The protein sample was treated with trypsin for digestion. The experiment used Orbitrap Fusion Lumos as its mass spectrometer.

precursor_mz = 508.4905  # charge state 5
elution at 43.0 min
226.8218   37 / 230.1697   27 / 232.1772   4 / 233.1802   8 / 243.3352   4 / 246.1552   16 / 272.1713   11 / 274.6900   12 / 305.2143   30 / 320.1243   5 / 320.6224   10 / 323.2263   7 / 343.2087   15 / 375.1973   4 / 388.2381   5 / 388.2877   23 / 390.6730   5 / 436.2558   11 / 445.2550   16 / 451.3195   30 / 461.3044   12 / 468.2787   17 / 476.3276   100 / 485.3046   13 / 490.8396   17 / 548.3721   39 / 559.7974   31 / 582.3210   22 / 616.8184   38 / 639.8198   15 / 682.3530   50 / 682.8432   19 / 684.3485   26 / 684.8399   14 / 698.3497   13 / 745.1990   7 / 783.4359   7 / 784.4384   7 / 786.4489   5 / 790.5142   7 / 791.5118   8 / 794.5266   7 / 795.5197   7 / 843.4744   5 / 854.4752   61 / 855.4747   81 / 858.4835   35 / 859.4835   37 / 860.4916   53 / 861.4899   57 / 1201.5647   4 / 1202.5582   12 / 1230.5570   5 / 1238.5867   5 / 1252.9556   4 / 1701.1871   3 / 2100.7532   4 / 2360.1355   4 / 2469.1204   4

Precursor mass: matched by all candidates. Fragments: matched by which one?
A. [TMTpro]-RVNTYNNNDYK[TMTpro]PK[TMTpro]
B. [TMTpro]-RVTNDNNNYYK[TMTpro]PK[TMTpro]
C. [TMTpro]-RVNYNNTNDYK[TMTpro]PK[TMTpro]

Result: B, [TMTpro]-RVTNDNNNYYK[TMTpro]PK[TMTpro]. Matched b and y ions per candidate: 6 for A, 8 for B and 5 for C.

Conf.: almost certain
Peak labels: 548.3721 is y2+; 616.8184 is b8++; 559.7974 is b7++; 305.2143 is cleaved tag; 451.3195 is y1+; 490.8396 is y3++; 698.3497 is b9++; 274.6900 is y2++; 388.2381 is b4++